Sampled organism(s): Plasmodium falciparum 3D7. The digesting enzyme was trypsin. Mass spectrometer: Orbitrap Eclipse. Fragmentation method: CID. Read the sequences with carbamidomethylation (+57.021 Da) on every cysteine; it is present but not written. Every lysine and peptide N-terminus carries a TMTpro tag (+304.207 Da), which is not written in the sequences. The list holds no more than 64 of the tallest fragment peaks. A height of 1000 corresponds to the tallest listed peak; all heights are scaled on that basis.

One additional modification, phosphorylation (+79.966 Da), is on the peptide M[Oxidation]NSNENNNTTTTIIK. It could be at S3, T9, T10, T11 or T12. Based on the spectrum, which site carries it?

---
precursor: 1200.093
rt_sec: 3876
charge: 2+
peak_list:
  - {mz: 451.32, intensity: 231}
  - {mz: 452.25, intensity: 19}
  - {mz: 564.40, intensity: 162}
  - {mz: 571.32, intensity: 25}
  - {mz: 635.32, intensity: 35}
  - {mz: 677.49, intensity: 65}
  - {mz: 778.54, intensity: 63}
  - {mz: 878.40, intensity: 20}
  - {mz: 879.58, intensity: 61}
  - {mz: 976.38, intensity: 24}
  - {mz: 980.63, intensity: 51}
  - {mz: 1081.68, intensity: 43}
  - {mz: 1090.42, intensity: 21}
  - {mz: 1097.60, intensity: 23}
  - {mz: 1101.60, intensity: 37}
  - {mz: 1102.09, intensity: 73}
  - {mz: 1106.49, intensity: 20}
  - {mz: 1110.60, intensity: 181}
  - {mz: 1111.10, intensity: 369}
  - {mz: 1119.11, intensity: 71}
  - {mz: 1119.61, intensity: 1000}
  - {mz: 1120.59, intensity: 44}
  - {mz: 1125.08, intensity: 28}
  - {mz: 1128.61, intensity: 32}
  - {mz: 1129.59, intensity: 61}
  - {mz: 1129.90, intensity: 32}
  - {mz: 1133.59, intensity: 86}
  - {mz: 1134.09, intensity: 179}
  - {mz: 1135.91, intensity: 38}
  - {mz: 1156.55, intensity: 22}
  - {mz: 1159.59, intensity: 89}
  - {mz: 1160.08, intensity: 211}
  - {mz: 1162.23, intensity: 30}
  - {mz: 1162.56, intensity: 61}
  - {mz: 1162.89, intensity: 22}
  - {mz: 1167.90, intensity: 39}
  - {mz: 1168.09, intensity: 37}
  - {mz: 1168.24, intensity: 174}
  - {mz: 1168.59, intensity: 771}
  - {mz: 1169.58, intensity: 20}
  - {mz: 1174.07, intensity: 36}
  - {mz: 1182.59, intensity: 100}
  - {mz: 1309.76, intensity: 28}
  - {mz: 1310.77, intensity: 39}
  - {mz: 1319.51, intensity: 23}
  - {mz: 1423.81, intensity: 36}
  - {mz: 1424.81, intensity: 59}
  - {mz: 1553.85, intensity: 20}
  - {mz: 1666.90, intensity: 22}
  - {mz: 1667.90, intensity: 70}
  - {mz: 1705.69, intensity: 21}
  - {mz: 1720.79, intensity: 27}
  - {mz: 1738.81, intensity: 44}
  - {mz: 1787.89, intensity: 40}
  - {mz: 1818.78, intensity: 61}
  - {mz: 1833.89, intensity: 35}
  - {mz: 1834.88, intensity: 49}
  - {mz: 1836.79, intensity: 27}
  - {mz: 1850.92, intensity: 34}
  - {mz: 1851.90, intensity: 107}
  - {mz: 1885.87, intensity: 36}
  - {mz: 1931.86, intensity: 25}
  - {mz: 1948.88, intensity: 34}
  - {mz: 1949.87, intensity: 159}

Modification at S3 explains y(7) at 1081.68, y(9) at 1309.76 and y(10) at 1423.81; modification at T9 does not. y(6) at 980.63, y(7) at 1081.68 and y(10) at 1423.81: consistent with S3, not with T10. The ion evidence from y(5) at 879.58, y(6) at 980.63 and y(7) at 1081.68 matches a modified S3 and not a modification on T11. With the modification at S3, the peptide reads M[Oxidation]NS[Phospho]NENNNTTTTIIK.

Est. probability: 99%
Fragment annotation: y(1) (451.32), b(1) (452.25), y(2) (564.40), b(3)-H3PO4 (635.32), y(3) (677.49), y(4) (778.54), b(5)-H3PO4 (878.40), y(5) (879.58), b(5) (976.38), y(6) (980.63), y(7) (1081.68), b(6) (1090.42), b(7)-H3PO4 (1106.49), precursor-CH4SO++ (1168.09), y(9) (1309.76), y(9) isotope (1310.77), y(10) (1423.81), y(10) isotope (1424.81), y(12) (1666.90), y(13) (1833.89), b(14) (1948.88)